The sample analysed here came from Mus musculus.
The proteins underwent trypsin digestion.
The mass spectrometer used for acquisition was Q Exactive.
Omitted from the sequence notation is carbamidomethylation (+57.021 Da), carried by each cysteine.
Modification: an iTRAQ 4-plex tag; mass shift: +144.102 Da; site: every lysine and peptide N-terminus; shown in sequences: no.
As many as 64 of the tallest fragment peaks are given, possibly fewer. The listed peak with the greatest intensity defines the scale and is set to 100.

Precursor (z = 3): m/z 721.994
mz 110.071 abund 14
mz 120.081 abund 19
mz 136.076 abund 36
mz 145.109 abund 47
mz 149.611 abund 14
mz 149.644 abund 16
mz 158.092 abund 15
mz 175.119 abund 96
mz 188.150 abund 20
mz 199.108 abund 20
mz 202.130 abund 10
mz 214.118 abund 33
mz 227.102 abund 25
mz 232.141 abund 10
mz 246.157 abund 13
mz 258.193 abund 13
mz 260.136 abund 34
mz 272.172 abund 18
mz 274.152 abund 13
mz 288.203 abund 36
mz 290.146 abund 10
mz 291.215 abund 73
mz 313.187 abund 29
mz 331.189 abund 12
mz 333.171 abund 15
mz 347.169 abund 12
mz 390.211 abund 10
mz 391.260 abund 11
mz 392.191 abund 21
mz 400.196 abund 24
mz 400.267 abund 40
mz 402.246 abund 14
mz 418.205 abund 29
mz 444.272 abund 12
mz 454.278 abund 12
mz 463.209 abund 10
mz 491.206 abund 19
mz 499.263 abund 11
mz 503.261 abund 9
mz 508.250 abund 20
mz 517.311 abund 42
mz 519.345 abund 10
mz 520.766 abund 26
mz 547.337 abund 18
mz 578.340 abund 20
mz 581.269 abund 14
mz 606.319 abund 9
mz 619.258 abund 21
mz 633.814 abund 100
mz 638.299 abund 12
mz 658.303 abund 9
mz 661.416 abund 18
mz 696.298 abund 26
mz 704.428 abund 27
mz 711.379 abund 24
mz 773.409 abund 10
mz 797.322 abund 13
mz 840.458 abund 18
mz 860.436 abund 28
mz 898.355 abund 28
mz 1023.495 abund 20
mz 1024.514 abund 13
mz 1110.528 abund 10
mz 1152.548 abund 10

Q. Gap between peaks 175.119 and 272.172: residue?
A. A residue mass of 97.053, that of proline (P), matches the observed gap of 97.053.

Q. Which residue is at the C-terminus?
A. Arginine, symbol R.

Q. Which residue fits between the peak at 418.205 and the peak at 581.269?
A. Taking the difference yields 163.064, in agreement with tyrosine (Y), residue mass 163.063.

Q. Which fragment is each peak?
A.
  120.081 imm F
  136.076 imm Y
  145.109 tag ion
  158.092 y1-17
  175.119 y1
  232.141 a1
  260.136 b1
  272.172 y2
  347.169 b2
  390.211 a3
  400.196 b3-18
  418.205 b3
  520.766 y8^2
  581.269 b4
  633.814 y10^2
  696.298 b5
  773.409 y6-17
  860.436 y7-17
  898.355 b7
  1023.495 y8-17
  1152.548 y9-17

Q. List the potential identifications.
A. DSAYDSDPEYSSFQRPR - 99%

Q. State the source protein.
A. Spermatogenesis-associated protein 6 (Spata6, Q3U6K5), residues 419 to 435.